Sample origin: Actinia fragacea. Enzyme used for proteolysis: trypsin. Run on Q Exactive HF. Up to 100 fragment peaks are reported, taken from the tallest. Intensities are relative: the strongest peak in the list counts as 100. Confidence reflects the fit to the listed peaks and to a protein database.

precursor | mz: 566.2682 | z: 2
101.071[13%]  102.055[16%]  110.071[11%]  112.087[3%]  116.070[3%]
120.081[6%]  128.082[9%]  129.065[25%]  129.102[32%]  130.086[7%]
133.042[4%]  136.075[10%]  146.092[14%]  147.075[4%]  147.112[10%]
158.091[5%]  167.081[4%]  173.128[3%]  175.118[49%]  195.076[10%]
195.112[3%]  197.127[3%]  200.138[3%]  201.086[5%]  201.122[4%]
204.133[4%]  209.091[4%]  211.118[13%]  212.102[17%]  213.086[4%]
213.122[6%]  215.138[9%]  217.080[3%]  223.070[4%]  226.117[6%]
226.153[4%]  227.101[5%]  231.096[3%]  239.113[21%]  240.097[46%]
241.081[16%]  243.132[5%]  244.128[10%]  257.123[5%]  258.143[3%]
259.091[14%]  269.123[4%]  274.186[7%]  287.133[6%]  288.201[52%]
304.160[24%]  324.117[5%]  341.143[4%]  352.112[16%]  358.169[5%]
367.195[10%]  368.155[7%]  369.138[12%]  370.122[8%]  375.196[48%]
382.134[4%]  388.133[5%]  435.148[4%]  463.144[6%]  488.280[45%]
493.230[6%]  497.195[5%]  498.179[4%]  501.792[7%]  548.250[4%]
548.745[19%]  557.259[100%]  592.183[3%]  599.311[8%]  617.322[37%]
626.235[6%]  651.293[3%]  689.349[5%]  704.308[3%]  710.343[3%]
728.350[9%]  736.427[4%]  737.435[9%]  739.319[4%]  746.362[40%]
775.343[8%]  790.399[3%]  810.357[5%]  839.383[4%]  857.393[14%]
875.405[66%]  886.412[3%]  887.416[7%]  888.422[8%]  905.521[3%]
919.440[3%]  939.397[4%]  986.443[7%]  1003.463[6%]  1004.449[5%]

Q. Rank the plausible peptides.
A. QQEEELAER, probability 0.99

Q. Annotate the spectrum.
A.
175.12: y1 +R
304.16: y2 +E
375.20: y3 +A
488.28: y4 +L
617.32: y5 +E
746.36: y6 +E
875.41: y7 +E
1003.46: y8 +Q
257.12: b2 +QQ
158.09: y1-17
287.13: y2-17
599.31: y5-18
728.35: y6-18
857.39: y7-18
986.44: y8-17
493.23: y8-18^2+
239.11: b2-18
240.10: b2-17
368.16: b3-18
369.14: b3-17
497.20: b4-18
498.18: b4-17
626.24: b5-18
739.32: b6-18
810.36: b7-18
939.40: b8-18
101.07: a1
358.17: a3
557.26: prec-18^2+
201.09: internal AE
215.14: internal EL-28
231.10: internal EE-28
241.08: internal EE-18
243.13: internal EL
259.09: internal EE
370.12: internal EEE-18
388.13: internal EEE
102.06: immonium E
112.09: immonium R-17

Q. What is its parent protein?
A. Uncharacterized protein LOC116304714 (LOC116304714, A0A6P8ITV1, Actinia tenebrosa), residues 67 to 75.

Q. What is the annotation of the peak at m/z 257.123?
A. m/z 257.123 is b2: the first 2 residues (QQ), charge 1+.

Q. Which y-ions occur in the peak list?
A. y1, y2, y3, y4, y5, y6, y7 and y8.